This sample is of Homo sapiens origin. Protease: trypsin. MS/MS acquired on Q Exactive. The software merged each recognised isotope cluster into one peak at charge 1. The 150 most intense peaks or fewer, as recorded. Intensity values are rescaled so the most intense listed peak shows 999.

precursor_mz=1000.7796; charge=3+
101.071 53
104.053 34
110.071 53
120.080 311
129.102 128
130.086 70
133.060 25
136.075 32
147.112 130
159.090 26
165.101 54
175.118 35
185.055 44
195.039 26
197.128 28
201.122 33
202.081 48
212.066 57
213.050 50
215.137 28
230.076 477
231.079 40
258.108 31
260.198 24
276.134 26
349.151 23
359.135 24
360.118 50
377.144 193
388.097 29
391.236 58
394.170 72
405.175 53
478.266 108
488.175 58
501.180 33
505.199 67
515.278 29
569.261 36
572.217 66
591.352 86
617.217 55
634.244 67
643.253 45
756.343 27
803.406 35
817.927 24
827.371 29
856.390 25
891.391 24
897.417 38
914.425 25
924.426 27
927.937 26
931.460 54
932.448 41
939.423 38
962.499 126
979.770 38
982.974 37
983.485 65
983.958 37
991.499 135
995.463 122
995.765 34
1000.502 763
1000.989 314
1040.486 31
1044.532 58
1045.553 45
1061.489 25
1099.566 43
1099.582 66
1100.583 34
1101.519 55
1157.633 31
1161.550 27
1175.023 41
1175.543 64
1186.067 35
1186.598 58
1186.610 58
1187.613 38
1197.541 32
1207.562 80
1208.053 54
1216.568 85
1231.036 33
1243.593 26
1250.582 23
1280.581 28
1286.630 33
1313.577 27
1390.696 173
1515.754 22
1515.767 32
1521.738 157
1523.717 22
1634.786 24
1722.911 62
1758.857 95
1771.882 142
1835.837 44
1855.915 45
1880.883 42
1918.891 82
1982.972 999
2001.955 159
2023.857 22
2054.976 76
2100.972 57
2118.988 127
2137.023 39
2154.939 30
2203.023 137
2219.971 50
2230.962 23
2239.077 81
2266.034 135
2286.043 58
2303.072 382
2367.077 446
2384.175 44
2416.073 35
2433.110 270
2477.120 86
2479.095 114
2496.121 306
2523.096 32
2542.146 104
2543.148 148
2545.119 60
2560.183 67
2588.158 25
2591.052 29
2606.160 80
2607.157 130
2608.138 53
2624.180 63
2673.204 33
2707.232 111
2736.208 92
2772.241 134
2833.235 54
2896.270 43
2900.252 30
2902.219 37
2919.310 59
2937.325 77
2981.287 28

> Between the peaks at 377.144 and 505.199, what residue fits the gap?
The spacing comes out at 128.055. That corresponds to glutamine (Q), residue mass 128.059.

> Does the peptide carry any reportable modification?
The answer is yes: oxidation on M7 and oxidation on M10.

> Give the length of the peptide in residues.
25 residues long.

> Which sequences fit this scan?
1. DNFQETM(+15.99)EAM(+15.99)HIMGFSHEEILSMLK: 98%

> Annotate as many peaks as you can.
- y1, 147.11
- y2, 260.20
- y3, 391.24
- y4, 478.27
- y5, 591.35
- y9, 1099.58
- y10, 1186.61
- y12, 1390.70
- y13, 1521.74
- y15, 1771.88
- y18, 2118.99
- y19, 2266.03
- y20, 2367.08
- y21, 2496.12
- y22, 2624.18
- y23 3+, 924.43
- b2, 230.08
- b3, 377.14
- b4, 505.20
- b5, 634.24
- y1-H2O, 129.10
- y1-NH3, 130.09
- y18-CH4SO, 2054.98
- y18-H2O, 2100.97
- y20-CH4SO, 2303.07
- y21-NH3, 2479.10
- y22-CH4SO, 2560.18
- y22-H2O, 2606.16
- y23-CH4SO, 2707.23
- b2-H2O, 212.07
- b2-NH3, 213.05
- b3-H2O, 359.14
- b3-NH3, 360.12
- b4-NH3, 488.18
- b5-NH3, 617.22
- a2, 202.08
- a3, 349.15
- internal LS, 201.12
- internal QE, 258.11
- internal FQ, 276.13
- internal FQE, 405.18
- Q immonium, 101.07
- M immonium, 104.05
- H immonium, 110.07
- F immonium, 120.08
- b2 isotope, 231.08
- y9 isotope, 1100.58
- y10 isotope, 1187.61
- y22-H2O isotope, 2607.16
- y22-H2O 2nd isotope, 2608.14